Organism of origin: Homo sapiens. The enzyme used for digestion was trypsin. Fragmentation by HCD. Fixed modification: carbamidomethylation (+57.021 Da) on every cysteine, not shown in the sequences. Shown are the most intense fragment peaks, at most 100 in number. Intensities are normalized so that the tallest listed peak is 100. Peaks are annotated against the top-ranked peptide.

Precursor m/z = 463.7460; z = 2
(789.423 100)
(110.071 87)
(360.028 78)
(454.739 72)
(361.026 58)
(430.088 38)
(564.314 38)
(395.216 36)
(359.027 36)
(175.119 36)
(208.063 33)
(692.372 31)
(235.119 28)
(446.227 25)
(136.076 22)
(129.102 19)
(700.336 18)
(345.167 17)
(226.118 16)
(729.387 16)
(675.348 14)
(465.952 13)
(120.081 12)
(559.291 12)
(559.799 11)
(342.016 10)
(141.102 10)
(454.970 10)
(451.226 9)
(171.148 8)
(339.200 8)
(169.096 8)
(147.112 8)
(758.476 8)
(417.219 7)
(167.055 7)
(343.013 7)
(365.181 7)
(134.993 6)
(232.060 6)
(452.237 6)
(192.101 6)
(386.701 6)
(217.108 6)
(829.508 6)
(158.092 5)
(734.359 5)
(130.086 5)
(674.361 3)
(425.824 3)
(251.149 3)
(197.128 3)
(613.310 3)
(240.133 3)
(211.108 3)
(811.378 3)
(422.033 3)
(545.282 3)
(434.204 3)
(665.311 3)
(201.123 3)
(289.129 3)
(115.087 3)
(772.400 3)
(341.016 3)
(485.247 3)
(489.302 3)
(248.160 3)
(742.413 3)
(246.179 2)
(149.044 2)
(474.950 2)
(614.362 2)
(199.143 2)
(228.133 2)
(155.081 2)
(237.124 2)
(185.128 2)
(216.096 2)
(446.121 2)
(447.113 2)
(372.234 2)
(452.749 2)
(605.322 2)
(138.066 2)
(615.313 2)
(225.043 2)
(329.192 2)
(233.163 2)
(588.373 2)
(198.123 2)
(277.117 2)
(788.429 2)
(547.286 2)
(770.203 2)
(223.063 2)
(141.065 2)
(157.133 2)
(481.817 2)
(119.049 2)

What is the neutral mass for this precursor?
925.477 Da, where the mass equals 2 times (m/z − 1.00728).

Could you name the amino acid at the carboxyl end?
Arginine, written R.

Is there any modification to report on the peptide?
No.

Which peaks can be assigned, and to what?
y1 175.119
y3 451.226
y4 564.314
y5 692.372
y6 789.423
y6^2+ 395.216
b2 235.119
y1-NH3 158.092
y3-NH3 434.204
y4-NH3 547.286
y5-H2O 674.361
y5-NH3 675.348
y6-NH3 772.400
y6-NH3^2+ 386.701
b2-H2O 217.108
b3-H2O 345.167
b5-H2O 605.322
b6-H2O 734.359
precursor-H2O^2+ 454.739
int(PQ-CO) 198.123
int(PQ) 226.118
int(FE) 277.117
int(PQL) 339.200
int(PQLFE) 615.313
imm. H 110.071
imm. F 120.081

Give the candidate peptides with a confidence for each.
HPQLFER, near certain

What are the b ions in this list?
b2.